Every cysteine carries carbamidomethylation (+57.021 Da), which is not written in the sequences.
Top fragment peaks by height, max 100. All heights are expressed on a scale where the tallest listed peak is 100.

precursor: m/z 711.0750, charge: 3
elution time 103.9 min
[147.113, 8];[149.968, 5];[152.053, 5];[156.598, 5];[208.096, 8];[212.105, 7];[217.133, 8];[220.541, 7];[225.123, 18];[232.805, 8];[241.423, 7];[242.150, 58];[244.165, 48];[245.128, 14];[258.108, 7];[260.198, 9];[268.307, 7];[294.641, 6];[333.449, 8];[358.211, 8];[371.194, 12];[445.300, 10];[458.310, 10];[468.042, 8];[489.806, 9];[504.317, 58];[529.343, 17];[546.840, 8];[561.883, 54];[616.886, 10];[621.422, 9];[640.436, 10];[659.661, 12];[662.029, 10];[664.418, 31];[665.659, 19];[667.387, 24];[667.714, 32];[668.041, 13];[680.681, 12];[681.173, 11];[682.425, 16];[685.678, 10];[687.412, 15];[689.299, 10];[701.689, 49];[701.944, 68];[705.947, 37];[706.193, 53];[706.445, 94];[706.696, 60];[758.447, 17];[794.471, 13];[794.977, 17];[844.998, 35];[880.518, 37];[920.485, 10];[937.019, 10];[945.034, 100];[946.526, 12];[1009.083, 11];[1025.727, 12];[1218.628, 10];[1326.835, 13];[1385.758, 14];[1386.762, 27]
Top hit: LQEATNFPLRPFVIPFLK with an M+1 precursor
Assignment confidence: 90%
Theoretical neutral mass: 2129.2037 Da
Labelled peaks:
147.113,y1+
225.123,b2-NH3+
242.150,b2+
260.198,y2+
358.211,int FPL
371.194,b3+
504.317,y4+
794.471,y13++
794.977,y13++ 13C
844.998,y14++
880.518,y15++
945.034,y16++
1009.083,y17++
1326.835,y11+

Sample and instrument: The sample was sourced from Homo sapiens. Sample conditions: strain: NB4; material: cells; medium: RPMI-1640; method: label-free nanoLC-MS/MS, Q Exactive, Top10 HCD. Digest: trypsin. The peptide ions were fragmented by HCD.